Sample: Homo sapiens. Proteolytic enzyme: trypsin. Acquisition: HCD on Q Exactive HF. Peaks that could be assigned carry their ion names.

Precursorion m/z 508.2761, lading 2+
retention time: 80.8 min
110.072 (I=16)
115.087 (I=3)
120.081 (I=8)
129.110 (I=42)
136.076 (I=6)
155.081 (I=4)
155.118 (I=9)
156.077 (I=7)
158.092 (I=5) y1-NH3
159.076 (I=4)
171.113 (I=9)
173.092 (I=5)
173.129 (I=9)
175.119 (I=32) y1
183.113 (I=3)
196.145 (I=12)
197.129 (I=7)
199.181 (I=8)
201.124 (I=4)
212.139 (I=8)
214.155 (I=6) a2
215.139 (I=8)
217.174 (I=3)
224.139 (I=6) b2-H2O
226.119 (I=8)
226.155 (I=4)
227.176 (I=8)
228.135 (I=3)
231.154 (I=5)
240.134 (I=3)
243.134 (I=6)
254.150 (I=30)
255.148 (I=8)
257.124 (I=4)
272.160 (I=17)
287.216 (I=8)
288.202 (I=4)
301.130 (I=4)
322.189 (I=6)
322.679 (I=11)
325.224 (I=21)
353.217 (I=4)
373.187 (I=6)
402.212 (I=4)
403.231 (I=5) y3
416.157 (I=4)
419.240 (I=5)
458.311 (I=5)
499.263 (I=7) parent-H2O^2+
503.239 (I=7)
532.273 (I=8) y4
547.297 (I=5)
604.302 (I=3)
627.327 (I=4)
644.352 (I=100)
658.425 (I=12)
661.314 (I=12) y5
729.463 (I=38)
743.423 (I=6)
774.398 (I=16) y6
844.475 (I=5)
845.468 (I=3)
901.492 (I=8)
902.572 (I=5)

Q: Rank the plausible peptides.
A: QLLEELDR
Posterior probability: 0.99
Probably co-isolated: LGTVPQFPR, 2+, precursor 507.79. Ions: 171.11 b2 | 272.16 b3 | 419.24 y3 | 547.30 y4 | 644.35 y5 | 743.42 y6 | 901.49 y8